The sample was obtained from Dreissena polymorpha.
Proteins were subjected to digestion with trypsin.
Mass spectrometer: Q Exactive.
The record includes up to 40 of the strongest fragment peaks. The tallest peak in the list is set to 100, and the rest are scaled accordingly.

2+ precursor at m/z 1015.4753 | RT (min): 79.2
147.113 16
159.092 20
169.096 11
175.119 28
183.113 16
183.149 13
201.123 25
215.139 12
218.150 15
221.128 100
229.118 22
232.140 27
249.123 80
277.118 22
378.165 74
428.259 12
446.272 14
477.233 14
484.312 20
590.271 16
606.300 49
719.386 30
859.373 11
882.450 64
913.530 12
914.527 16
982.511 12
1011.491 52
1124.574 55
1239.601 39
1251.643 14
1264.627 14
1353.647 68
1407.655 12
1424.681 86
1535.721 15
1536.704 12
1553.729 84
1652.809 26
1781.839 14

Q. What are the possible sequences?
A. TFEVEANDLEYIC(cam)TLGR
Confidence: strong
Could also be: none

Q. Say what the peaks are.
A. y1 = 175.119; y2 = 232.140; y4 = 446.272; y5 = 606.300; y6 = 719.386; y7 = 882.450; y8 = 1011.491; y9 = 1124.574; y10 = 1239.601; y11 = 1353.647; y13 = 1553.729; y15 = 1781.839; b2 = 249.123; b3 = 378.165; b4 = 477.233; y4-H2O = 428.259; y13-H2O = 1535.721; y13-NH3 = 1536.704; a2 = 221.128; int. EV-CO = 201.123; int. TL = 215.139; int. EV = 229.118; int. FE = 277.118